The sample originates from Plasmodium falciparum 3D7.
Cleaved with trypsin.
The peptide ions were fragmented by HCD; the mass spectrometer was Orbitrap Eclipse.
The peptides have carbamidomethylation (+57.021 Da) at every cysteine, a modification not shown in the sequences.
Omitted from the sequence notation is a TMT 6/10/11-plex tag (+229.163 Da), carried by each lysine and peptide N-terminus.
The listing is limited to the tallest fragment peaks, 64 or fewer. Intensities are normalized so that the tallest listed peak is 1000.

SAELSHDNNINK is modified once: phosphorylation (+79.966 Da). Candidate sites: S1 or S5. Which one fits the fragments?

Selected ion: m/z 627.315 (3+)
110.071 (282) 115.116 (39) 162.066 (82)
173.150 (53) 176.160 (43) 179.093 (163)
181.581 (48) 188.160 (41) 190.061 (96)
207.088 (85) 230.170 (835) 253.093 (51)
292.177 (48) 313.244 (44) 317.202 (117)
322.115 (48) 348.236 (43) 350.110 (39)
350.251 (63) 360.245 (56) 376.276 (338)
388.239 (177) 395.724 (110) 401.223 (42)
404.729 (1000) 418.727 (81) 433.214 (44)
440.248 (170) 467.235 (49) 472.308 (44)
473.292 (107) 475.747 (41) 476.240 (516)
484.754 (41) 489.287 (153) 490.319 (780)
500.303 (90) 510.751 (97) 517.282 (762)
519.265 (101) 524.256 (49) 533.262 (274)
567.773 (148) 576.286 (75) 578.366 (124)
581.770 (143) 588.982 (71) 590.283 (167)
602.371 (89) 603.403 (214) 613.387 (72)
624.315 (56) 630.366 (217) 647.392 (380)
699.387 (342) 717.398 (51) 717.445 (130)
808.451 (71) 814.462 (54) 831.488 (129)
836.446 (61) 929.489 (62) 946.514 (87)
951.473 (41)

Position of the modification: S5. Written out: SAELS[+79.9663]HDNNINK. With the modification on S5 there is a fit to b2 at 388.239, b3 at 517.282 and b4 at 630.366; with it on S1 there is not.

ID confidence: 99%
Identified fragments: 376.276 is y1 +K, 490.319 is y2 +N, 603.403 is y3 +I, 717.445 is y4 +N, 831.488 is y5 +N, 946.514 is y6 +D, 317.202 is b1 +S, 388.239 is b2 +A, 517.282 is b3 +E, 630.366 is b4 +L, 472.308 is y2-H2O, 473.292 is y2-NH3, 814.462 is y5-NH3, 929.489 is y6-NH3, 699.387 is b5-H3PO4, 836.446 is b6-H3PO4, 418.727 is b6-H3PO4 2+, 951.473 is b7-H3PO4, 476.240 is b7-H3PO4 2+, 533.262 is b8-H3PO4 2+, 590.283 is b9-H3PO4 2+, 360.245 is a2, 489.287 is a3, 602.371 is a4, 253.093 is HD internal, 110.071 is imm. H, 230.170 is intact tag